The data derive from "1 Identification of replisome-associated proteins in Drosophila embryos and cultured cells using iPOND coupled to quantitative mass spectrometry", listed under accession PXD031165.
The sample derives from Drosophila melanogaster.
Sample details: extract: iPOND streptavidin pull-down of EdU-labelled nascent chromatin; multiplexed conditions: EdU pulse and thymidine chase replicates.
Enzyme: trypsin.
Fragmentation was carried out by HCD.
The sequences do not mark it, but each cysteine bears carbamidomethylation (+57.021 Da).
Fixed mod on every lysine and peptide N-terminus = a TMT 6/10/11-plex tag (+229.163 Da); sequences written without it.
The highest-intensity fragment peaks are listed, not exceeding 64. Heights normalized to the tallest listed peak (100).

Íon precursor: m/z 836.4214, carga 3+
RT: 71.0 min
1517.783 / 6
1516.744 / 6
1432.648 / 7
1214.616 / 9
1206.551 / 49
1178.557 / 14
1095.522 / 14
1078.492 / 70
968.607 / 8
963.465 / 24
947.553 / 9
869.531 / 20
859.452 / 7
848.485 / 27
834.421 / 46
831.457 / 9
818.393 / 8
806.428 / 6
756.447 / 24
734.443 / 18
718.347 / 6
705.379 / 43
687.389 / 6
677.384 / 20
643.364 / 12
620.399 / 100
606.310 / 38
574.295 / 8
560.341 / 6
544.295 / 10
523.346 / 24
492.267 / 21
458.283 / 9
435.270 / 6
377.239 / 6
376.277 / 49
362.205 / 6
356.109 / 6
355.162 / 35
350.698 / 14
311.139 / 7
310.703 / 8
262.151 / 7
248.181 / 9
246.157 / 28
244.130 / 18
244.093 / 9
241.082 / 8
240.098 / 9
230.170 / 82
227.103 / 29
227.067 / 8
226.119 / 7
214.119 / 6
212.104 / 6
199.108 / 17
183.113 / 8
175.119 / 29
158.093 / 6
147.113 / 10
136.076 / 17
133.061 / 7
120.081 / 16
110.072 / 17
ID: FDNVEEDQPEQVNNPFK (secure)
Mods: only the fixed ones | Calculated monoisotopic mass: 2506.2382 Da | Precursor error: +1.7 ppm | Intensity explained: 68% | Species: Drosophila melanogaster | Precursor neutral mass: 2506.242 Da
Interpreted peaks: 120.081 -> imm(F), 199.108 -> int(PE-CO), 212.104 -> int(NP), 214.119 -> int(NV), 226.119 -> int(QP), 227.103 -> int(PE), 230.170 -> whole tag, 244.093 -> int(DQ), 310.703 -> y3^2, 355.162 -> int(QPE), 376.277 -> y1, 377.239 -> b1, 492.267 -> b2, 523.346 -> y2, 606.310 -> b3, 620.399 -> y3, 677.384 -> a4, 705.379 -> b4, 734.443 -> y4, 806.428 -> a5, 831.457 -> y5-NH3, 834.421 -> b5, 848.485 -> y5, 947.553 -> y6, 963.465 -> b6, 1078.492 -> b7, 1178.557 -> a8, 1206.551 -> b8, 1432.648 -> b10